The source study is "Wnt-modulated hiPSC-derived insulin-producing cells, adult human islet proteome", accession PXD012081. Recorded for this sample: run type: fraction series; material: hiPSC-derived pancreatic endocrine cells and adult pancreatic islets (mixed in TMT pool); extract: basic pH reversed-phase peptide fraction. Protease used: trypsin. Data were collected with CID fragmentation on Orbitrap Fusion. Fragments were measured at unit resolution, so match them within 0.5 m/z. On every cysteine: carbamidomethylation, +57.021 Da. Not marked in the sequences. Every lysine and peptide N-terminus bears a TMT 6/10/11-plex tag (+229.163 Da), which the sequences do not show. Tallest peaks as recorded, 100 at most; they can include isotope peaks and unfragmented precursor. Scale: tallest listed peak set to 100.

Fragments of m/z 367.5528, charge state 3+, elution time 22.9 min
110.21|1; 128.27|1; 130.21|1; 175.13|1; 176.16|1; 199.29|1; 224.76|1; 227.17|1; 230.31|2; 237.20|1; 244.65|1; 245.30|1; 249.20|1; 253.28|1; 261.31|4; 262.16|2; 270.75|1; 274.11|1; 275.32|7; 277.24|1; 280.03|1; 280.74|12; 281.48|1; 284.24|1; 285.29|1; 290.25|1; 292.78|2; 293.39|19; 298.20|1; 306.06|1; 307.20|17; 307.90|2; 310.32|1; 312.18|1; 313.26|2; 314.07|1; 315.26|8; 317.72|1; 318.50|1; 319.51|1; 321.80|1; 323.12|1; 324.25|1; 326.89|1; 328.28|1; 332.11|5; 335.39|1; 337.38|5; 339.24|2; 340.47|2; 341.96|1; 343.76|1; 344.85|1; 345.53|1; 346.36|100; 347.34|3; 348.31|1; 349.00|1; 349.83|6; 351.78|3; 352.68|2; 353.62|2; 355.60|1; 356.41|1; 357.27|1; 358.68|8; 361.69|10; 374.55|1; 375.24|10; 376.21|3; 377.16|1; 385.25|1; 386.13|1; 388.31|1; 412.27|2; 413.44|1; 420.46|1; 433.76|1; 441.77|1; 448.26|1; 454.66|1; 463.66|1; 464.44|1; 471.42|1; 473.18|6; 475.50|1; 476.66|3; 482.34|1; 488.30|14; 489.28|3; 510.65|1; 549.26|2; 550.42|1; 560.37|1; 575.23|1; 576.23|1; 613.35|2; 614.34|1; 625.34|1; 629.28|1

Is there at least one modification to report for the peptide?
Yes. Reportable: oxidation on M1.

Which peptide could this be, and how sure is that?
1. M[Oxidation]VHLLSR: 98%

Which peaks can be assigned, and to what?
307.20	b3²⁺
488.30	y4
375.24	y3
361.69	precursor-H2O³⁺
489.28	y4 isotope
376.21	y3 isotope
313.26	y5²⁺
613.35	b3
614.34	b3 isotope

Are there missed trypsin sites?
Count: 0.